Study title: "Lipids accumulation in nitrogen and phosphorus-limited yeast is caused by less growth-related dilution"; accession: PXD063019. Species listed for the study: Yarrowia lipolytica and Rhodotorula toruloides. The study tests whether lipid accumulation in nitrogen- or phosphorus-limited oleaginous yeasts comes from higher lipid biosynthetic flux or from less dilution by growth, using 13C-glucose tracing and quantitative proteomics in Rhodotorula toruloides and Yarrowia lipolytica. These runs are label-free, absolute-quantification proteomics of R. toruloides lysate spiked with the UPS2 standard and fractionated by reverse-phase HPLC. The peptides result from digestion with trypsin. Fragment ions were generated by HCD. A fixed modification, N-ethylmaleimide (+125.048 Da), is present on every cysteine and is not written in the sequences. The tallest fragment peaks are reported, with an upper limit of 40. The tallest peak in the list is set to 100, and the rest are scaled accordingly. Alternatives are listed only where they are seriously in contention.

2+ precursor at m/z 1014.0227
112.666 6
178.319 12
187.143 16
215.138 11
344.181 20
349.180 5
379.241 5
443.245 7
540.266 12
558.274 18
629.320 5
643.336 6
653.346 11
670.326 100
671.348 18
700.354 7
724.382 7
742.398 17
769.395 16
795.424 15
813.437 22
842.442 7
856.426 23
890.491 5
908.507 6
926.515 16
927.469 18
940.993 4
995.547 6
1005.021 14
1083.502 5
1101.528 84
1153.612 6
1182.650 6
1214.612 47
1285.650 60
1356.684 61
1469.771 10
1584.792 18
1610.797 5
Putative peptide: TLEVDIAALSSASVPSHSSR, probability 99%
PTMs: none
Calculated monoisotopic mass: 2026.0331 Da
Precursor error: -1.1 ppm
Explained intensity: 92%
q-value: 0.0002
Protein match: Pantoate--beta-alanine ligase (FGENESH: predicted gene_13.33, A0A0K3CNT1)
Protein positions: 83-102
Neutral mass: 2026.031 Da
Peaks accounted for:
187.143 → a2+
215.138 → b2+
344.181 → b3+
349.180 → y3+
443.245 → b4+
540.266 → b5-H2O+
558.274 → b5+
643.336 → y13++
653.346 → b6-H2O+
670.326 → y6+
671.348 → b6+
724.382 → b7-H2O+
742.398 → b7+
769.395 → y7+
795.424 → b8-H2O+
813.437 → b8+
842.442 → y17++
856.426 → y8+
908.507 → b9-H2O+
926.515 → b9+
927.469 → y9+
995.547 → b10-H2O+
1005.021 → parent-H2O++
1083.502 → y11-H2O+
1101.528 → y11+
1153.612 → b12-H2O+
1214.612 → y12+
1285.650 → y13+
1356.684 → y14+
1469.771 → y15+
1584.792 → y16+